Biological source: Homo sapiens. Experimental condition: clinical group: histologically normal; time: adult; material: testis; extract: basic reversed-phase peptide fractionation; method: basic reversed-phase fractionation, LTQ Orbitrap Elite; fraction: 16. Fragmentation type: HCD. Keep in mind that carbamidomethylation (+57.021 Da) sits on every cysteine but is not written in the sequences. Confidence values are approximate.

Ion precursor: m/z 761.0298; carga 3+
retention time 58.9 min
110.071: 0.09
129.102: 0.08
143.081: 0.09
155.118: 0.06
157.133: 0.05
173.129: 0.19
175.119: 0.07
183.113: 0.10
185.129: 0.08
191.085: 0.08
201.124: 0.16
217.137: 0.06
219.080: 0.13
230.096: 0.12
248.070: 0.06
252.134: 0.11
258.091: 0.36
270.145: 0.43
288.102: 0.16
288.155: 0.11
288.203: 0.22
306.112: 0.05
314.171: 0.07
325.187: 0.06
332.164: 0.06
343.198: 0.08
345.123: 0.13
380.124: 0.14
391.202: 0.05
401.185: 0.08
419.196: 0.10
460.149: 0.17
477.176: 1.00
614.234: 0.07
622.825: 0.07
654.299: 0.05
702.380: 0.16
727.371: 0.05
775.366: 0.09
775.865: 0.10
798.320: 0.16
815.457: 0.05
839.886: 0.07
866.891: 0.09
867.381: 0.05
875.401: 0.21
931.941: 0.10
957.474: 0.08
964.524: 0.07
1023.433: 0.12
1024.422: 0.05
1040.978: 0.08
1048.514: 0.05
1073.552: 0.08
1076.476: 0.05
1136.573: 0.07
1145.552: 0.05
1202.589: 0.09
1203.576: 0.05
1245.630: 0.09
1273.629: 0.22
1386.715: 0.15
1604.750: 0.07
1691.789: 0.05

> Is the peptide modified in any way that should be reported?
No, there is none to report.

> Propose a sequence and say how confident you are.
LSSMLAELEQRPQPSHPCSN
Posterior probability: 0.99

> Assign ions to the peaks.
  477.176 y4
  270.145 b3-H2O
  258.091 PC internal
  875.401 y15^2
  173.129 a2
  460.149 y4-NH3
  201.124 b2
  798.320 y7
  288.102 SSM-H2O internal
  380.124 y3
  345.123 PCS internal
  219.080 SM internal
  230.096 PC-CO internal
  1023.433 y9
  288.155 b3
  419.196 b4
  183.113 b2-H2O
  931.941 y16^2
  775.865 y13^2 isotope
  775.366 y13^2
  110.071 imm(H)
  866.891 y15-NH3^2
  1040.978 y18^2
  185.129 LA internal
  191.085 SM-CO internal
  401.185 b4-H2O
  314.171 LAE internal
  614.234 y5
  839.886 y14^2
  248.070 CS internal
  332.164 SML internal
  654.299 y11^2
  391.202 a4
  157.133 LA-CO internal
  306.112 SSM internal

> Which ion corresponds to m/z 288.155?
m/z 288.155 is due to b3, that is, the first 3 residues (LSS), charge 1+.

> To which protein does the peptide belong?
Nostrin (NOSTRIN, Q8IVI9), residues 366 to 385.